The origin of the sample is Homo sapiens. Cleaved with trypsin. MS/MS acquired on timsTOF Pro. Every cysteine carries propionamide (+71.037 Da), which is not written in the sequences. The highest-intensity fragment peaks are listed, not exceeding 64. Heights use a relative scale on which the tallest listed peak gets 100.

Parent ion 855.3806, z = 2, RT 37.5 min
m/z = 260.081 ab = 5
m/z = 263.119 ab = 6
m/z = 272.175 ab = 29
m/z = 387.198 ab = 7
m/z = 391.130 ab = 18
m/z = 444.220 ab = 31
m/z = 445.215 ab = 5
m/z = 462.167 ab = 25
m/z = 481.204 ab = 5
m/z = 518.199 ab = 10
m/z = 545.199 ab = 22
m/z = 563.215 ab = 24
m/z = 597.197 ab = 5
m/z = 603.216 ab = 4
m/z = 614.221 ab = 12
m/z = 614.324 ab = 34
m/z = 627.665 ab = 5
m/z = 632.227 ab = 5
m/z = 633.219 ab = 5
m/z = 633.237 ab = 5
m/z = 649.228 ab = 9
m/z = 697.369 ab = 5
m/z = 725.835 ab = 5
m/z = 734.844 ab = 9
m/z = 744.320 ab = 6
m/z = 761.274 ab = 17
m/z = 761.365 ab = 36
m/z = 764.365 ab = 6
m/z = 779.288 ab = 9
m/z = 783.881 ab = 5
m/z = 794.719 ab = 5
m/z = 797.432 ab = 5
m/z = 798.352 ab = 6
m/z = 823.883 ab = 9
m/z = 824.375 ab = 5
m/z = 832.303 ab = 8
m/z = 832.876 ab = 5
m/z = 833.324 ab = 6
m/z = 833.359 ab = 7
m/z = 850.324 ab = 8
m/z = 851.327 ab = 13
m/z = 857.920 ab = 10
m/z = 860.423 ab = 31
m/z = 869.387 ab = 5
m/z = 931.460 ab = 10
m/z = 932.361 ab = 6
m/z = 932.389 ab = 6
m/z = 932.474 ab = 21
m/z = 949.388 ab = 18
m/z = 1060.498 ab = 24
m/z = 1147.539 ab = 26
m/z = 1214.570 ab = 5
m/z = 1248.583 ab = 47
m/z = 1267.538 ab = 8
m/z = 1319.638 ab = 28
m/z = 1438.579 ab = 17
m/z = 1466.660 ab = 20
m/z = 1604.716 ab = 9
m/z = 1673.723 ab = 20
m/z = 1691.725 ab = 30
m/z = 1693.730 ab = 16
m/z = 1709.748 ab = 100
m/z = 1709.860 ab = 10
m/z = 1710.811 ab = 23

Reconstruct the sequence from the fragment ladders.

The uncharged mass of the precursor at m/z 855.3806 (2+) is 1708.747 Da.

Stepping through the y ions from the C-terminus, beginning from water plus a proton (19.018):
y2 272.175: +253.157 = a gap that fits P + R (order open)
y3 387.198: +115.023 = D
y4 444.220: +57.022 = G
y6 614.324: +170.104 = a gap that fits A + V, or G + L/I (order open)
y7 761.365: +147.041 = M(+15.99)
y8 860.423: +99.058 = V
y9 931.460: +71.037 = A
y10 1060.498: +129.038 = E
y11 1147.539: +87.041 = S
y12 1248.583: +101.044 = T
y13 1319.638: +71.055 = A
y14 1466.660: +147.022 = M(+15.99)
Last y ion to whole peptide (MH+): 243.09 = a gap that fits D + Q, or E + N, or G + W (order open)

b series, reading in from the N-terminus, initial value a proton (1.007):
b? 391.130: +390.123 = an unread stretch
b? 462.167: +71.037 = A
b? 563.215: +101.048 = T
b? 779.288: +216.073 = a gap that fits D + T, or E + S (order open)
b? 850.324: +71.036 = A
b? 949.388: +99.064 = V
b? 1438.579: +489.191 = an unread stretch
End of the b ladder to MH+ - H2O: 253.16 = a gap that fits P + R (order open)

The steps fix [243.09]M[Oxidation]ATSEAVM[Oxidation][170.104]GD[253.157], where a mass stands for residues that they leave open.

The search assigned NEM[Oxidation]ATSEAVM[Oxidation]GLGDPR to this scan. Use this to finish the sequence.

243.09 = NE (calculated 243.086)
170.104 = GL (calculated 170.106)
253.157 = PR (calculated 253.154)
Whole peptide: calculated 1708.740 Da, measured 1708.747.

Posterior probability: 0.99
Ion assignments: y2 (272.175) | y3 (387.198) | y4 (444.220) | y6 (614.324) | y7 (761.365) | y8 (860.423) | y9 (931.460) | y10 (1060.498) | y11 (1147.539) | y12 (1248.583) | y13 (1319.638) | y14 (1466.660) | y15^2+ (798.352) | b3 (391.130) | b4 (462.167) | b5 (563.215) | b7 (779.288) | b8 (850.324) | b9 (949.388) | b14 (1438.579) | y7-NH3 (744.320) | b5-H2O (545.199) | b6-H2O (632.227) | b6-NH3 (633.219) | b7-H2O (761.274) | b8-H2O (832.303) | b9-NH3 (932.361) | prec (1709.748)